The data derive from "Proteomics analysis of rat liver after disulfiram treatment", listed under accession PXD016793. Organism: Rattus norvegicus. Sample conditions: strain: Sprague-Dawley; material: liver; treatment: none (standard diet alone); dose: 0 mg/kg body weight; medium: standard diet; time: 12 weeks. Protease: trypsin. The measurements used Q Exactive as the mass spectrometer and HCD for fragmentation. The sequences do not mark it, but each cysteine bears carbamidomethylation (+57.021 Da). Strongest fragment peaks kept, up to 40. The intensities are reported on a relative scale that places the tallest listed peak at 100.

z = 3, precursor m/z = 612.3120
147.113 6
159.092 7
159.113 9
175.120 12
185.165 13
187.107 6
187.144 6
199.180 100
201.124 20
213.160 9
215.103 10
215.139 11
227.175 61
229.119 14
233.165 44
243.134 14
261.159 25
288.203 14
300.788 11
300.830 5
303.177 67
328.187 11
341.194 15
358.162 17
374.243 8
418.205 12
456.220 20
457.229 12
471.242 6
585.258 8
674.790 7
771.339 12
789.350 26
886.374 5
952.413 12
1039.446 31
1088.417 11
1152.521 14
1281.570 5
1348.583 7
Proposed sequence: LLVDLELSYGFEN(+0.98)GHK, probability 99%
Molecular formula: C84H127N19O27
Precursor error: -0.4 ppm
Share of listed intensity explained: 64%
Backbone bonds with an ion: 10 of 15
Source protein: Torsin-1A-interacting protein 2 (Tor1aip2, Q6P752)
Location: 453-468
Taxon: Rattus norvegicus
Measured neutral mass: 1833.914 Da
Order not fixed by the main ion series: V3-L5, G10-F11, G14-H15
Ion assignments:
147.113,y(1)+
185.165,LV-CO internal
187.107,VD-CO internal
199.180,a(2)+
201.124,LS internal
213.160,LV internal
215.103,VD internal
215.139,LE-CO internal
227.175,b(2)+
229.119,DL internal
243.134,LE internal
328.187,LVD internal
341.194,y(3)+
358.162,DLE internal
456.220,y(4)+
457.229,VDLE internal
471.242,DLEL internal
585.258,y(5)+
771.339,y(7)-H2O+
789.350,y(7)+
952.413,y(8)+
1039.446,y(9)+
1152.521,y(10)+
1281.570,y(11)+